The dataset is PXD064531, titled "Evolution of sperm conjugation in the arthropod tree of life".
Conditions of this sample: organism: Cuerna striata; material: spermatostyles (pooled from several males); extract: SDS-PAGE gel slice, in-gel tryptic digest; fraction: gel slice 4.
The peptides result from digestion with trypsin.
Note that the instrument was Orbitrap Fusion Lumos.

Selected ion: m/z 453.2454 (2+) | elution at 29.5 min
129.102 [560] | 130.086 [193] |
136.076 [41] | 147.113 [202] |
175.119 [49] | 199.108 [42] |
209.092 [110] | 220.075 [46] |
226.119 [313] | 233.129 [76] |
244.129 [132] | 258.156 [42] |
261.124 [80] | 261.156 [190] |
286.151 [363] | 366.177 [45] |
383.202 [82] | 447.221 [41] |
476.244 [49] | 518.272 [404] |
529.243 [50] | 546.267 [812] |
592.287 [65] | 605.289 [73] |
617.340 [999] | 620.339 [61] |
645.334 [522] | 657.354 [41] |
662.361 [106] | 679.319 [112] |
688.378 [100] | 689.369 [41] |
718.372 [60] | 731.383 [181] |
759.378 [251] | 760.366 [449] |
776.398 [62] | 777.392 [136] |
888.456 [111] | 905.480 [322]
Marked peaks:
y1-18: 129.102
y1-17: 130.086
Y immonium: 136.076
y1: 147.113
y2-17: 244.129
a2: 258.156
y2: 261.156
b2: 286.151
b3-17: 366.177
b3: 383.202
a4: 518.272
b4-17: 529.243
b4: 546.267
a5: 617.340
y5: 620.339
b5: 645.334
a6: 731.383
b6: 759.378
p: 905.480
Shortlist:
- (ac)-SRPYVNK (confidence 0.99)
PTMs: acetylation on the N-terminus; Molecular formula: C40H64N12O12; Precursor error: -0.5 ppm; Explained intensity: 72%; Bond coverage: 5 of 6; Precursor neutral mass: 904.476 Da; Stretches of unproven order: S1-R2